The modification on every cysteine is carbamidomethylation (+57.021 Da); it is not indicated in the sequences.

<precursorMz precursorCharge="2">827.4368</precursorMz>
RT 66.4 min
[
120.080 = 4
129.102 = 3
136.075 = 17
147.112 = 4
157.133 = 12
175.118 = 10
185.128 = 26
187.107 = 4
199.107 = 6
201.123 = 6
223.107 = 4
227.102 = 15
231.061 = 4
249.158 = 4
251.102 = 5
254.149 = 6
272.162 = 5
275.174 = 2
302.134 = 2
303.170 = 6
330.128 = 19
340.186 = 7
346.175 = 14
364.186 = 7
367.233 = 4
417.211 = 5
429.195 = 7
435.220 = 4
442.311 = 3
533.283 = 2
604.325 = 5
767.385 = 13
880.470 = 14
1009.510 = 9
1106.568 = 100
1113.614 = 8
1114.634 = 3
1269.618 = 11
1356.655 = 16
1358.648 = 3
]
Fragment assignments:
175.12 → y1 +R
533.28 → y4 +MQV
604.33 → y5 +A
767.39 → y6 +Y
880.47 → y7 +I
1009.51 → y8 +E
1106.57 → y9 +P
1269.62 → y10 +Y
1356.66 → y11 +S
185.13 → b2 +IA
367.23 → b4-H2O
157.13 → a2
199.11 → int. PE-CO
201.12 → int. IS
223.11 → int. SY-CO
227.10 → int. PE
251.10 → int. SY
254.15 → int. AIS-H2O
272.16 → int. AIS
340.19 → int. PEI
346.18 → int. ISY-H2O
364.19 → int. ISY
435.22 → int. AISY
136.08 → imm(Y)
Top candidate: IAISYPEIYAMQVR
Probability: 99%
Runners-up: none found
Modified residues: none; Intensity explained: 80%; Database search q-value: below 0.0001; Measured neutral mass: 1652.859 Da; Order not fixed by the main ion series: I1-A2, M11-V13

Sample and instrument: The proteins underwent trypsin digestion. Acquisition instrument: Q Exactive.